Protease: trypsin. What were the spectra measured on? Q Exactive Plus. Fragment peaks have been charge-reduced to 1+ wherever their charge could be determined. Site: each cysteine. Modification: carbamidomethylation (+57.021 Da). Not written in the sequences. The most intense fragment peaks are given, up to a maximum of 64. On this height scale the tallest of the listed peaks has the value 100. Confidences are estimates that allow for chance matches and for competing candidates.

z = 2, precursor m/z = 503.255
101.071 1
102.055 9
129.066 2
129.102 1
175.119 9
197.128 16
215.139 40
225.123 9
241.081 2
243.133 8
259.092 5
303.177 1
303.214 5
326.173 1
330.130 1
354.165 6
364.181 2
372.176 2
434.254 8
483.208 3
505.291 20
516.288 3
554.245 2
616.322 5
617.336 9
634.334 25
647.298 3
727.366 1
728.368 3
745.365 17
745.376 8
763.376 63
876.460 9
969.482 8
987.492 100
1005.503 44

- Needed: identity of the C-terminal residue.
  Arginine [R].

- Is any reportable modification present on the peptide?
  No reportable modification.

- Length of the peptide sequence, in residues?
  8 residues in total.

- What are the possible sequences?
  EIEEAMKR
Est. probability: 99%

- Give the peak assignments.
    763.376 y6
  1005.503 precursor
  215.139 a2
  634.334 y5
  505.291 y4
  745.365 y6-H2O
  876.460 y7
  175.119 y1
  102.055 a1
  225.123 b2-H2O
  243.133 b2
  434.254 y3
  354.165 b3-H2O
  259.092 int(EE)
  303.214 y2
  616.322 y5-H2O
  483.208 b4-H2O
  372.176 b3
  241.081 int(EE-H2O)
  554.245 b5-H2O
  330.130 int(EEA)

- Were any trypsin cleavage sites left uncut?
  The peptide has 1, after K7.

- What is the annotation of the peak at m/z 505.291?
  m/z 505.291 is y4: the last 4 residues (AMKR), charge 1+.

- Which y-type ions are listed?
  y1, y2, y3, y4, y5, y6 and y7.